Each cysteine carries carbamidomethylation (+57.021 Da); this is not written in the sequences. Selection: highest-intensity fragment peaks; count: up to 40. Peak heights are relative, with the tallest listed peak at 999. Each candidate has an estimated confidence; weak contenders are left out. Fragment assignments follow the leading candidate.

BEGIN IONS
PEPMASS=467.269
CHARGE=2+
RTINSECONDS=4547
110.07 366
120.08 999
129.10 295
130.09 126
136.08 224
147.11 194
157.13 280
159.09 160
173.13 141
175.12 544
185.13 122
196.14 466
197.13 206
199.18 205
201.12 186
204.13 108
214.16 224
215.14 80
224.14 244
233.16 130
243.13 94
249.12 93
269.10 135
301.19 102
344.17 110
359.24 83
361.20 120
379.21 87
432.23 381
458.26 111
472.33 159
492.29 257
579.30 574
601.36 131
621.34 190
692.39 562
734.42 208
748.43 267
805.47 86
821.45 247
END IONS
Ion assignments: 175.12 (y1 +R) | 361.20 (y2 +W) | 432.23 (y3 +A) | 579.30 (y4 +F) | 692.39 (y5 +L) | 805.47 (y6 +L) | 344.17 (y2-NH3) | 224.14 (b2-H2O) | 214.16 (a2) | 458.26 (p-H2O 2+) | 120.08 (imm F) | 159.09 (imm W)
Candidates, best first: {"QLLFAWR": "99%"}
Modified residues: none; Elemental formula: C46H68N12O9; Monoisotopic mass: 932.5232 Da; Share of listed intensity explained: 44%; Protein match: Exosome complex component 10 (EXOSC10, Q01780); Location: 511-517; Taxon: Homo sapiens; Specificity: one end was not made by the enzyme; Residues whose order the peaks leave open: none

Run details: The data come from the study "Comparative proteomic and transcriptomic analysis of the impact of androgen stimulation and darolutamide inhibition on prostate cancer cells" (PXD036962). This sample is of Homo sapiens origin. Conditions of this sample: strain: VCaP; material: prostate cancer cell line. Protease: trypsin. Instrument: Q Exactive Plus (fragmentation by HCD).